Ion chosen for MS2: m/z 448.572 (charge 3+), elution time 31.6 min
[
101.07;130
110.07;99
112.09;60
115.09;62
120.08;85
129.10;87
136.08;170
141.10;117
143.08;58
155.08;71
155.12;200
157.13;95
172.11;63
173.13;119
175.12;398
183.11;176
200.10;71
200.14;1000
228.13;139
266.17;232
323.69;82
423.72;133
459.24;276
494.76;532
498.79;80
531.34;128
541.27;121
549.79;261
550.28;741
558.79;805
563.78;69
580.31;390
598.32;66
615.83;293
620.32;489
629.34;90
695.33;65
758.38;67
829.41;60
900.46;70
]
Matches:
#1 NIQAAAEDSLRR, probability 99%
Monoisotopic mass: 1342.6953 Da
Matched intensity: 66%
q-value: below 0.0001
Peak assignments: 101.07 immonium Q; 112.09 immonium R-NH3; 115.09 AA-CO internal; 143.08 AA internal; 172.11 QA-CO internal; 175.12 y1+; 200.10 QA internal; 200.14 a2+; 228.13 b2+; 266.17 y4++; 323.69 y5++; 423.72 y7++; 459.24 y8++; 494.76 y9++; 531.34 y4+; 549.79 y10-H2O++; 550.28 y10-NH3++; 558.79 y10++; 629.34 y5-NH3+; 758.38 y6-NH3+; 829.41 y7-NH3+; 900.46 y8-NH3+

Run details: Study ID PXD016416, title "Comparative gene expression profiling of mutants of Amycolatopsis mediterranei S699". Sample organism: Amycolatopsis mediterranei S699. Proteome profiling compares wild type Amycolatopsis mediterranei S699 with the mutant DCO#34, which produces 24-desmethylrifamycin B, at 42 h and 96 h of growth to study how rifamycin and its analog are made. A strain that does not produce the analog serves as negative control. Recorded for this sample: material: cells. The digestion used trypsin. Measurements were performed with Q Exactive as the instrument.